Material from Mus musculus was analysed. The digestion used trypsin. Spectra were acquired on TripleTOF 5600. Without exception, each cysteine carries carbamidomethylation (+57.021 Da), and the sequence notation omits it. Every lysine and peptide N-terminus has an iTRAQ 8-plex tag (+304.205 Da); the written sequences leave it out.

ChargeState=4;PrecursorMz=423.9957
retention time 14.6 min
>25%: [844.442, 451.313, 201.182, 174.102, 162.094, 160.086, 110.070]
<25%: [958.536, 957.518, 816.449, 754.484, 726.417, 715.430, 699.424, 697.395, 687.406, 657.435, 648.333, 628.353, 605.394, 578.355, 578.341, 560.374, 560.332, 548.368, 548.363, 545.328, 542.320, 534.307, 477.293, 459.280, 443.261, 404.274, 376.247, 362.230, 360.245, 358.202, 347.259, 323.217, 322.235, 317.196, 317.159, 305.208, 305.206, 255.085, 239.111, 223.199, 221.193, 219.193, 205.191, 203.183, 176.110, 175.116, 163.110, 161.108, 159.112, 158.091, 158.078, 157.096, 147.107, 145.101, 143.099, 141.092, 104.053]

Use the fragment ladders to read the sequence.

The precursor at m/z 423.9957 with charge 4+ has a neutral mass of 1691.954 Da.

y ions, from the C-terminus, starting at water plus a proton (19.018):
y1 451.313: +432.295 = K(+304.21)
y2 548.368: +97.055 = P
y3 605.394: +57.026 = G
From the last y ion to the intact peptide (MH+): 1087.57 = unidentified residues

b ions: N-terminus first, starting mass one proton (1.007):
b1 376.247: +375.240 = A with the terminal +304.21
b2 477.293: +101.046 = T
b3 578.341: +101.048 = T
b5 844.442: +266.101 = perhaps E + H (order unknown)
b6 957.518: +113.076 = L/I

The complement of y 605.394 lies 131.06 from b 957.518: M

Together the steps give ATT(266.101 Da)LMGPK, with each open stretch written as its mass. Leu and Ile weigh the same, so both are written L.

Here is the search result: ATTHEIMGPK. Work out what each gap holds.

Gap 266.101 -> HE (266.102)
The whole peptide comes to 1691.949 Da, against 1691.954 measured.

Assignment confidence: 99%
Annotation:
immonium M: 104.05
immonium H: 110.07
cleaved tag: 305.21
b4++: 358.20
b1: 376.25
y1: 451.31
b2-H2O: 459.28
b2: 477.29
y2: 548.37
b3-H2O: 560.33
b3: 578.34
y3: 605.39
b4-H2O: 697.40
a5: 816.45
b5: 844.44
b6: 957.52